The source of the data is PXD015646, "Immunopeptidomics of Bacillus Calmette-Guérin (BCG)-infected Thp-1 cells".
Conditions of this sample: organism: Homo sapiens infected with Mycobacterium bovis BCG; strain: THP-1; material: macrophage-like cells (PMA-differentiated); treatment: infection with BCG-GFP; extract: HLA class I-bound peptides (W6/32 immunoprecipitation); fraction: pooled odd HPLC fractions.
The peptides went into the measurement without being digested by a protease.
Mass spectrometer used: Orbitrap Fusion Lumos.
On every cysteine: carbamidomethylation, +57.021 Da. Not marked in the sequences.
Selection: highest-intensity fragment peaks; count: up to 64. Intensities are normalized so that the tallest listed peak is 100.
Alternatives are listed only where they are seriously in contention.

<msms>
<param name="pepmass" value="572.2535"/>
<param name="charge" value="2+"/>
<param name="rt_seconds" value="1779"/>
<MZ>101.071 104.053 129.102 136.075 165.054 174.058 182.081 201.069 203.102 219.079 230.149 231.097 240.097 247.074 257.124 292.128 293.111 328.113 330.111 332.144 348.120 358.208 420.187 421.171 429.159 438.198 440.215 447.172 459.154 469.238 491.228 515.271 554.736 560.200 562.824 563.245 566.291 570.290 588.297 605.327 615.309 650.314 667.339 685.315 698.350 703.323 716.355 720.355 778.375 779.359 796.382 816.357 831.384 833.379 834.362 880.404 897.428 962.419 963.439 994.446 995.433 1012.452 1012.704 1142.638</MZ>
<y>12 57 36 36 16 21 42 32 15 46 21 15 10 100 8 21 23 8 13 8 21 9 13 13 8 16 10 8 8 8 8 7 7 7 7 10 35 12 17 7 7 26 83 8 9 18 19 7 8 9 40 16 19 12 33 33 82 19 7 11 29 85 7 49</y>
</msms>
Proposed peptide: MDTETKQQY
ID confidence: high
Precursor error: +0.9 ppm
Share of listed intensity explained: 74%
Source protein: Exportin-4 (XPO4, Q9C0E2)
Residues: 763-771
Order not fixed by the main ion series: none
Peak annotations: 247.074 b2, 1012.452 y8, 667.339 y5, 897.428 y7, 104.053 imm M, 219.079 a2, 182.081 y1, 796.382 y6, 136.075 imm Y, 566.291 y4, 834.362 b7, 880.404 y7-NH3, 995.433 y8-NH3, 650.314 y5-NH3, 293.111 y2-NH3, 292.128 y2-H2O, 348.120 b3, 230.149 int(TK), 962.419 b8, 816.357 b7-H2O, 438.198 y3, 203.102 int(TE-CO), 231.097 int(TE), 420.187 y3-H2O, 421.171 y3-NH3, 330.111 b3-H2O, 101.071 imm Q, 994.446 y8-H2O, 440.215 y7-H2O^2+, 563.245 precursor-H2O^2+, 358.208 int(TKQ), 779.359 y6-NH3, 778.375 y6-H2O, 459.154 b4-H2O, 447.172 int(DTET), 257.124 int(QQ), 332.144 int(TET), 560.200 b5-H2O